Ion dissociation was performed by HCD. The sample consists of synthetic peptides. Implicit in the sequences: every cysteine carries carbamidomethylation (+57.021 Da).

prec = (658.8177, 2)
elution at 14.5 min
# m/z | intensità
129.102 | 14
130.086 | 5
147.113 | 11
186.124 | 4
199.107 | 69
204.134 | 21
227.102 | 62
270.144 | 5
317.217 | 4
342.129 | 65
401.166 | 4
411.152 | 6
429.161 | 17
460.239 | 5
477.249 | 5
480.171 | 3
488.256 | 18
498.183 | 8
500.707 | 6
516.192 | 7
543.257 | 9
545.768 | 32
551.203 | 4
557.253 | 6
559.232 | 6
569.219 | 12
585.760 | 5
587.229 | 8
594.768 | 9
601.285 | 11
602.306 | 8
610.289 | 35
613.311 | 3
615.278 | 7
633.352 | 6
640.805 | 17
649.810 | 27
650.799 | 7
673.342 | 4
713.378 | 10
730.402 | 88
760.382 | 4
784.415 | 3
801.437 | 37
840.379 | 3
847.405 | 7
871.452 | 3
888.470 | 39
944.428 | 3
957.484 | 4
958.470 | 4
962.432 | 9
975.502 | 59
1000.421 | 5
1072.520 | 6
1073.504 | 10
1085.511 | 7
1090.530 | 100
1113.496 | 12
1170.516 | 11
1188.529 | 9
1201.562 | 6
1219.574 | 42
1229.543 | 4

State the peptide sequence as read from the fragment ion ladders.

The neutral mass is 1315.621 Da for the 2+ precursor at m/z 658.8177.

The y ions, taken from the C-terminus, build up from water plus a proton (19.018):
y1 147.113: +128.095 = K
y2 204.134: +57.021 = G
y3 317.217: +113.083 = L/I
y4 477.249: +160.032 = C(+57.02)
y5 633.352: +156.103 = R
y6 730.402: +97.050 = P
y7 801.437: +71.035 = A
y8 888.470: +87.033 = S
y9 975.502: +87.032 = S
y10 1090.530: +115.028 = D
y11 1219.574: +129.044 = E
What remains between the final y ion and the whole peptide (MH+)? 97.05 = P

b series, read from the N-terminus, starting from a proton (1.007):
b2 227.102: +226.095 = possibly E + P (order not shown)
b3 342.129: +115.027 = D
b4 429.161: +87.032 = S
b5 516.192: +87.031 = S
b6 587.229: +71.037 = A
b8 840.379: +253.150 = possibly P + R (order not shown)
b9 1000.421: +160.042 = C(+57.02)
b10 1113.496: +113.075 = L/I
b11 1170.516: +57.020 = G
Last b -> MH+ - H2O (whole peptide): 128.10 = K

Peptide match PEDSSAPRCLGK; calc. mass 1315.619 Da. Note that the steps do not separate L from I.

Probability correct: 99%
Matched peaks: y1-18 at 129.102 | y1-17 at 130.086 | y1 at 147.113 | y2-18 at 186.124 | a2 at 199.107 | y2 at 204.134 | b2 at 227.102 | y3 at 317.217 | b3 at 342.129 | a4 at 401.166 | b4-18 at 411.152 | b4 at 429.161 | y4 at 477.249 | y9^2 at 488.256 | b5-18 at 498.183 | b9^2 at 500.707 | b5 at 516.192 | y10^2 at 545.768 | b10^2 at 557.253 | a6 at 559.232 | b6-18 at 569.219 | b11^2 at 585.760 | b6 at 587.229 | y11-18^2 at 601.285 | y11^2 at 610.289 | y5 at 633.352 | p-18^2 at 649.810 | y6-17 at 713.378 | y6 at 730.402 | y7-17 at 784.415 | y7 at 801.437 | b8 at 840.379 | y8-17 at 871.452 | y8 at 888.470 | y9-18 at 957.484 | y9-17 at 958.470 | y9 at 975.502 | b9 at 1000.421 | y10-18 at 1072.520 | y10-17 at 1073.504 | y10 at 1090.530 | b10 at 1113.496 | b11 at 1170.516 | y11-18 at 1201.562 | y11 at 1219.574